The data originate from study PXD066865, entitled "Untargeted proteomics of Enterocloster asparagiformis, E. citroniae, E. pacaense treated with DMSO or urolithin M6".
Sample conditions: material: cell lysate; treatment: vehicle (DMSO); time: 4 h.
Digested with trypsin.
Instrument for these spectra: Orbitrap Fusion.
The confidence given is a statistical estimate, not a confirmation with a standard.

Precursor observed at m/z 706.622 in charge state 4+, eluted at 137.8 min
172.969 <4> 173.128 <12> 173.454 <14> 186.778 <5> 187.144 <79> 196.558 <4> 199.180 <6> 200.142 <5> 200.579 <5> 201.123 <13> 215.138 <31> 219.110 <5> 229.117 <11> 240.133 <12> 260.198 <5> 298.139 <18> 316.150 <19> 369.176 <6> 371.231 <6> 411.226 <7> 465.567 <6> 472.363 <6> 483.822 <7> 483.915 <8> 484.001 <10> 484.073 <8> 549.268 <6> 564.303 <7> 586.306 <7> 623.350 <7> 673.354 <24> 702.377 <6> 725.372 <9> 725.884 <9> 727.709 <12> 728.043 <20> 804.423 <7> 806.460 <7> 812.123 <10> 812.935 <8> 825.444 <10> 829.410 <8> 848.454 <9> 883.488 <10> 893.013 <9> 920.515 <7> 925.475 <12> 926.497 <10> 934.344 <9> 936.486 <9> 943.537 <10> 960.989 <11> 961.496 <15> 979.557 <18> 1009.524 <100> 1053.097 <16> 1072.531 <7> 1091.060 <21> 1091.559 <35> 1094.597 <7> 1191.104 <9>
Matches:
* TILDSIYPAAESLLADKDGDFKEALK | 90%
Modifications: none
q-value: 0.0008
Protein: Dihydroxyacetone kinase subunit L (WMQ36_19675, A0ABV1D9Y5)
Residues: 127-152
Species: Enterocloster hominis
Residues the ladder does not order: T1-I2, L3-D4, S5-I6, A10-E11, S12-L13, L14-A24, L25-K26
Labelled peaks:
y2: 260.198
y13 2+: 725.372
y13 3+: 483.915
y15 2+: 825.444
y17 2+: 925.475
y18 2+: 960.989
y19 2+: 1009.524
y19 3+: 673.354
y20 2+: 1091.060
y20 3+: 727.709
y22 2+: 1191.104
b2: 215.138
a2: 187.144
p-NH3 4+: 702.377
int(SI-CO): 173.128
int(SI): 201.123
int(LD): 229.117
int(PAA): 240.133
int(LDS-H2O): 298.139
int(LDS): 316.150
int(PAAE): 369.176
y20 3+ 13C: 728.043
y18 2+ 13C: 961.496
y20 2+ 13C: 1091.559